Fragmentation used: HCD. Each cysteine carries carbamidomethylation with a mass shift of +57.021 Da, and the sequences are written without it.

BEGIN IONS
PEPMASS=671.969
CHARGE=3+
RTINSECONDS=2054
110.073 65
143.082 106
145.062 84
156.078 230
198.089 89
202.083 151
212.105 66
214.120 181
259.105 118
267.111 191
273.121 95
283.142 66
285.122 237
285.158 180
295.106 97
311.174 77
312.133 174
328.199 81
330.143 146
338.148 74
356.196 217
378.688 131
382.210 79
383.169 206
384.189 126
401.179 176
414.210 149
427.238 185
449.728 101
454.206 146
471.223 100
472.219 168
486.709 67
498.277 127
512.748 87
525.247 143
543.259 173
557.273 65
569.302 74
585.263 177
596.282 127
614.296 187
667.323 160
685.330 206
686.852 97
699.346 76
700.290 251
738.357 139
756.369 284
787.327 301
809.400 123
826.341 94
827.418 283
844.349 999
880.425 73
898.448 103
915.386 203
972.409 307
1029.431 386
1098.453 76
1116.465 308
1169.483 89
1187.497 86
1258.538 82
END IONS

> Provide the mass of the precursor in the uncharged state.
It is 2012.885 Da, since (m/z − 1.00728) × 3 gives that value.

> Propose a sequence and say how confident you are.
GGGSAAAAAAAAASGGAGSDNSVEH - very high, 99%

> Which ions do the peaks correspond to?
844.349 y8+; 1029.431 y11+; 1116.465 y12+; 972.409 y10+; 787.327 y7+; 756.369 b11+; 700.290 y6+; 285.122 y2+; 156.078 y1+; 685.330 b10+; 383.169 b6-H2O+; 915.386 y9+; 267.111 y2-H2O+; 614.296 b9+; 214.120 int. AAA; 285.158 int. AAAA; 585.263 y5+; 401.179 b6+; 312.133 b5-H2O+; 543.259 b8+; 472.219 b7+; 667.323 b10-H2O+; 202.083 int. NS; 330.143 b5+; 454.206 b7-H2O+; 525.247 b8-H2O+; 738.357 b11-H2O+; 596.282 b9-H2O+; 384.189 y3+; 809.400 b12-H2O+; 259.105 b4+; 143.082 int. AA; 898.448 b13+; 471.223 y4+; 273.121 int. GGSA; 826.341 y8-H2O+; 1169.483 y13-H2O+; 1187.497 y13+; 145.062 int. GS; 1258.538 y14+; 1098.453 y12-H2O+; 486.709 y10++; 110.073 imm(H)

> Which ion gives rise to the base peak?
That's y8+ at m/z 844.349, in other words the last 8 residues (GSDNSVEH), charge 1+.

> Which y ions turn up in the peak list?
y1, y2, y3, y4, y5, y6, y7, y8, y9, y10, y11, y12, y13 and y14.